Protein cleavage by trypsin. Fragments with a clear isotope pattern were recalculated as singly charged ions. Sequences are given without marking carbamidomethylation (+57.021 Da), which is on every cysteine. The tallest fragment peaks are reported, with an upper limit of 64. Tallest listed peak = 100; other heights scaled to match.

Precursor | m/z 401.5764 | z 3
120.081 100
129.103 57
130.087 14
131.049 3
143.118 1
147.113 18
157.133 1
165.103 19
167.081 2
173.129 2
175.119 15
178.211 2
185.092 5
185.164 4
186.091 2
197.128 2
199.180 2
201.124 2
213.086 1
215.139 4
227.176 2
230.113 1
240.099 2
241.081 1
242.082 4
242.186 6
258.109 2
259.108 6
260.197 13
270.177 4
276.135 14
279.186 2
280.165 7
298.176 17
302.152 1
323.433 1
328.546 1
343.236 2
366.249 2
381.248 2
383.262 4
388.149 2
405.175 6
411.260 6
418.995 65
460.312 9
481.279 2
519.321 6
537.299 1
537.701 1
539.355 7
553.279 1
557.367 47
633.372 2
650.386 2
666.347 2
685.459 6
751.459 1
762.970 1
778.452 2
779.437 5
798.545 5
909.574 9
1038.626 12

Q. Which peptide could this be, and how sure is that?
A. FQELKPSILK - 0.99

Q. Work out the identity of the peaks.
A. {"y1": 147.113, "y2": 260.197, "y4": 460.312, "y5": 557.367, "y5^2": 279.186, "y6": 685.459, "y6^2": 343.236, "y7": 798.545, "b2": 276.135, "b3": 405.175, "y1-H2O": 129.103, "y1-NH3": 130.087, "y2-H2O": 242.186, "y5-H2O": 539.355, "y5-H2O^2": 270.177, "y8-H2O": 909.574, "y9-NH3": 1038.626, "y9-H2O^2": 519.321, "b2-NH3": 259.108, "b3-NH3": 388.149, "int PS-H2O": 167.081, "int SI-CO": 173.129, "int PS": 185.092, "int IL-CO": 199.180, "int SI": 201.124, "int IL": 227.176, "int QE-CO": 230.113, "int QE-H2O": 240.099, "int QE": 258.109, "int PSI-H2O": 280.165, "int PSI": 298.176, "int PSIL": 411.260, "immonium F": 120.081}

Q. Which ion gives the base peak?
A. Peak at m/z 120.081, assigned immonium F: the immonium ion of phenylalanine.

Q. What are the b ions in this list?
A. b2 and b3.

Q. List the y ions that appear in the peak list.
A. y1, y2, y4, y5, y6 and y7.

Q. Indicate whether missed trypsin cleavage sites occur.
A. None.